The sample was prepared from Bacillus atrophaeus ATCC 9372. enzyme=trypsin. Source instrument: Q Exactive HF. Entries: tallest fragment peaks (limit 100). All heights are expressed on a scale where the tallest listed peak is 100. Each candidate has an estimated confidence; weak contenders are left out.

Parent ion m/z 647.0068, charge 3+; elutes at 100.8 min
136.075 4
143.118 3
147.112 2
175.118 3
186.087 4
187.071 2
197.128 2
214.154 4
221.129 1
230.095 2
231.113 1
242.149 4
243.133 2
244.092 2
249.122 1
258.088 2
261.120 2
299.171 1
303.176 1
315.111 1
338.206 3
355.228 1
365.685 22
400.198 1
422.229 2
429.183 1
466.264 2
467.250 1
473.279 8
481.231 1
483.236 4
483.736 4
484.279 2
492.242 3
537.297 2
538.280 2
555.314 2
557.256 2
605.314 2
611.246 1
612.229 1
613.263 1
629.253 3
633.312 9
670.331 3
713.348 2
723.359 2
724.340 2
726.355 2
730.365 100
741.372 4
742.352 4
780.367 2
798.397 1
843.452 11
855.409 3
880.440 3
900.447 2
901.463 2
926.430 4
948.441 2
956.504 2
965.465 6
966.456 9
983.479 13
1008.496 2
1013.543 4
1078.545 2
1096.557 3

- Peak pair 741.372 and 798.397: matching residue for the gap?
  Gap: 57.025 | Match: glycine (G) | Residue mass: 57.021

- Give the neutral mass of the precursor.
  1937.999 Da [(m/z − 1.00728) × 3].

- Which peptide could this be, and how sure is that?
  QIIEAGEGQGLIPC[Carbamidomethyl]GLGAR
Confidence in the match: 99%

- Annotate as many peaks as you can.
  175.118,y1
303.176,y3
473.279,y5
633.312,y6
730.365,y7
365.685,y7(2+)
843.452,y8
422.229,y8(2+)
1013.543,y10
242.149,b2
355.228,b3
484.279,b4
555.314,b5
741.372,b7
798.397,b8
983.479,b10
1096.557,b11
713.348,y7-17
338.206,b3-17
466.264,b4-18
467.250,b4-17
537.297,b5-18
538.280,b5-17
723.359,b7-18
724.340,b7-17
965.465,b10-18
966.456,b10-17
1078.545,b11-18
214.154,a2
186.087,internal-GQ
187.071,internal-GE
230.095,internal-PC[Carbamidomethyl]-28
243.133,internal-IE
244.092,internal-GEG
258.088,internal-PC[Carbamidomethyl]
299.171,internal-QGL
315.111,internal-PC[Carbamidomethyl]G

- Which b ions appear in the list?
  b2, b3, b4, b5, b7, b8, b10 and b11.

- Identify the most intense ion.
  The ion y7 accounts for m/z 730.365: the last 7 residues (PCGLGAR), charge 1+.